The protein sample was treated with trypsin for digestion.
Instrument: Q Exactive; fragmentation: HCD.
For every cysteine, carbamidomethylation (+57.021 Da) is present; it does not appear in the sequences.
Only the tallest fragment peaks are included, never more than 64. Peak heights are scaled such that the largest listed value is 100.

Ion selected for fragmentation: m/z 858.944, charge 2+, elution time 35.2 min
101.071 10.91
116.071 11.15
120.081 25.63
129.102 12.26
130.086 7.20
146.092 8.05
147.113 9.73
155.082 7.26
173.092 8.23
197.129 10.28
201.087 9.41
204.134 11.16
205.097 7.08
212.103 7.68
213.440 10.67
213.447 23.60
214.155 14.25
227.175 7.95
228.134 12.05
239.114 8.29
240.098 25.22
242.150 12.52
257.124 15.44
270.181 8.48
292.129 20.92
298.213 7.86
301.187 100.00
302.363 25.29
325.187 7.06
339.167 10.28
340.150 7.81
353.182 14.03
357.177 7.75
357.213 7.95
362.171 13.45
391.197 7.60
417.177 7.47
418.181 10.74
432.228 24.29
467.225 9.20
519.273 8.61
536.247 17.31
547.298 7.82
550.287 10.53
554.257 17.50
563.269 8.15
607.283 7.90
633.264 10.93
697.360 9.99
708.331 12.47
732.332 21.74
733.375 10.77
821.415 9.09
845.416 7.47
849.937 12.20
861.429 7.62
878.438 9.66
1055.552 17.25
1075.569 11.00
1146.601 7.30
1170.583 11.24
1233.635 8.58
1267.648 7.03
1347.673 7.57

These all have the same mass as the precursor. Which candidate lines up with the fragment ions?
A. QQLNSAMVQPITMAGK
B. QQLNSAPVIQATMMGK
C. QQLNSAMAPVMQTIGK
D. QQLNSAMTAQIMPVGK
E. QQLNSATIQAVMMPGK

Choose E, QQLNSATIQAVMMPGK. The number of matched b and y ions is 7 for A, 7 for B, 7 for C, 7 for D and 13 for E.

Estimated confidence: 0.99
Ion assignments: 101.071 is a1, 129.102 is y1-H2O, 130.086 is y1-NH3, 147.113 is y1, 155.082 is int. PG, 173.092 is int. AT, 204.134 is y2, 214.155 is int. QL-CO, 228.134 is int. LN, 239.114 is b2-H2O, 240.098 is b2-NH3, 242.150 is int. QL, 257.124 is b2, 301.187 is y3, 353.182 is b3-NH3, 432.228 is y4, 467.225 is b4-NH3, 554.257 is b5-NH3, 563.269 is y5, 733.375 is y7, 849.937 is precursor-H2O^2, 861.429 is y8, 1055.552 is b10, 1075.569 is y10, 1146.601 is y11, 1233.635 is y12, 1267.648 is b12-H2O, 1347.673 is y13